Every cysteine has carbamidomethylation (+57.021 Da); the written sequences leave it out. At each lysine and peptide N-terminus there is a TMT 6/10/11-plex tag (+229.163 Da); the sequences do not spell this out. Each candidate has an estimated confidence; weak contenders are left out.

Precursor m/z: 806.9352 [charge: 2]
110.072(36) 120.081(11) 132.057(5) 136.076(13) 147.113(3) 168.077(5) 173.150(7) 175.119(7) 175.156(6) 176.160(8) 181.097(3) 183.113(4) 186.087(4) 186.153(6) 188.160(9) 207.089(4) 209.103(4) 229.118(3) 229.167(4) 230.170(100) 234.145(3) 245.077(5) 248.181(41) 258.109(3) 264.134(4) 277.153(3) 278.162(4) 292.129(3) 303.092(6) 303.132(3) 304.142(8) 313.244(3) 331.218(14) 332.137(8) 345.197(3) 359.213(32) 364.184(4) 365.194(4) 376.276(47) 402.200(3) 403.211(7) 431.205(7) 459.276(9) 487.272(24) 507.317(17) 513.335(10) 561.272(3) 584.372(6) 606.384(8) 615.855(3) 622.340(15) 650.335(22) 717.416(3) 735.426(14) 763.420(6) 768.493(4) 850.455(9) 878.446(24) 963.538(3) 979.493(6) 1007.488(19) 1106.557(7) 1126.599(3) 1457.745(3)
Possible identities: {"EQYIN(deam)EVMK": "confident, 99%"}
Mods: deamidation on N5
Elemental formula: C66[13C]8H119N13[15N]2O22S
Calculated monoisotopic mass: 1611.8584 Da
Mass error: -1.6 ppm
Explained intensity: 61%
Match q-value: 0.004
Matched peaks: 376.28 y1; 507.32 y2; 606.38 y3; 735.43 y4; 850.46 y5; 963.54 y6; 1126.60 y7; 359.21 b1; 487.27 b2; 650.34 b3; 763.42 b4; 878.45 b5; 1007.49 b6; 1106.56 b7; 717.42 y4-H2O; 331.22 a1; 459.28 a2; 622.34 a3; 979.49 a6; 229.12 int IN(deam); 245.08 int N(deam)E; 264.13 int QY-CO; 277.15 int YI; 292.13 int QY; 136.08 immonium Y; 230.17 whole tag

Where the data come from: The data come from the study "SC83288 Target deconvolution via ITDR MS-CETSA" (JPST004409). Source organism: Plasmodium falciparum. Sample details: run type: fraction series; material: live cells; treatment: SC83288 dose series and vehicle (DMSO); thermal challenge temperature: 37 °C; TMT channels: 10-point SC83288 concentration range and DMSO; fraction: 8. The protease here was trypsin. Spectra were recorded on Q Exactive using HCD fragmentation.